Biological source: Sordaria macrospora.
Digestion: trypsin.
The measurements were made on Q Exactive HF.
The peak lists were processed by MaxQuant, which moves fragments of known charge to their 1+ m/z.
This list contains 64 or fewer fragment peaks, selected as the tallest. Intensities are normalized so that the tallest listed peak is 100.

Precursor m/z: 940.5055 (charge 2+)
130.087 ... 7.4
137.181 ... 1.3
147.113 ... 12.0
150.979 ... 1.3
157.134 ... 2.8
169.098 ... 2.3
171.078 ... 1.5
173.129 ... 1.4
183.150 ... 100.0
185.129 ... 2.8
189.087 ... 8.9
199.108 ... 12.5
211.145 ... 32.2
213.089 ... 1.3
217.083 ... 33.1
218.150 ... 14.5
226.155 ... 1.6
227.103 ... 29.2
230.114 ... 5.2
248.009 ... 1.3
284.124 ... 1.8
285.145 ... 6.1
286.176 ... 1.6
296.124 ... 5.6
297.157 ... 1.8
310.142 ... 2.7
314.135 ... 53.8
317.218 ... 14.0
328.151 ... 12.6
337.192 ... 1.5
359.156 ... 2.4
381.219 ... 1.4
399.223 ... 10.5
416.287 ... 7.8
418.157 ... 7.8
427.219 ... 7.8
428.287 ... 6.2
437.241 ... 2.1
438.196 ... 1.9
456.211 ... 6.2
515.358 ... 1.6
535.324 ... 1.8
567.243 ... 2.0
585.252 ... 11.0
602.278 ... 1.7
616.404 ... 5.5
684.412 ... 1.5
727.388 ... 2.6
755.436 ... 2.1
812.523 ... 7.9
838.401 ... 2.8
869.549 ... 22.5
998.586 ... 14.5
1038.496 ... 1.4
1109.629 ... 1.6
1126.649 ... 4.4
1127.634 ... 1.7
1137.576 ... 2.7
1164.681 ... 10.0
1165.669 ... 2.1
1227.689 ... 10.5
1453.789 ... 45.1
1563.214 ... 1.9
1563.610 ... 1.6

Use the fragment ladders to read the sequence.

Precursor record: m/z 940.5055 | charge 2+ | neutral mass 1878.996 Da.

y ions in order from the C-terminus, measured from water plus a proton (19.018):
y1 147.113: +128.095 = K
y2 218.150: +71.037 = A
y3 317.218: +99.068 = V
y4 416.287: +99.069 = V
y5 515.358: +99.071 = V
y6 616.404: +101.046 = T
y8 812.523: +196.119 = a gap that may be P + V (this step gives no order)
y9 869.549: +57.026 = G
y10 998.586: +129.037 = E
y11 1126.649: +128.063 = Q
y12 1227.689: +101.040 = T
y14 1453.789: +226.100 = a gap that may be E + P (this step gives no order)
From the last y ion to the whole peptide (MH+): 426.21 = residues not identified by this step

b series, reading in from the N-terminus, initial value a proton (1.007):
b2 217.083: +216.076 = a gap that may be D + T, or E + S (this step gives no order)
b3 314.135: +97.052 = P
b4 427.219: +113.084 = L/I

Sequence with mass gaps: <216.076>PL<226.100>TQEG<196.119>TVVVAK. Each L may be isoleucine.

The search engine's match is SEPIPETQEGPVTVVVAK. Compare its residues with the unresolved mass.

SE weighs 216.075, for the gap of 216.076.
PE weighs 226.095, for the gap of 226.100.
PV weighs 196.121, for the gap of 196.119.
Peptide mass: 1878.994 Da (calculated).

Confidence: secure, 99%
Ion assignments:
mz,ion
130.087,y(1)-NH3
147.113,y(1)
183.150,PI-CO internal
189.087,a(2)
199.108,EP-CO internal
211.145,PI internal
217.083,b(2)
218.150,y(2)
227.103,EP internal
230.114,TQ internal
284.124,EGP internal
296.124,b(3)-H2O
310.142,PET-H2O internal
314.135,b(3)
317.218,y(3)
328.151,PET internal
359.156,ETQ internal
399.223,a(4)
416.287,y(4)
427.219,b(4)
437.241,EPIP internal
456.211,PETQ internal
515.358,y(5)
585.252,PETQE internal
616.404,y(6)
812.523,y(8)
869.549,y(9)
998.586,y(10)
1109.629,y(11)-NH3
1126.649,y(11)
1227.689,y(12)
1453.789,y(14)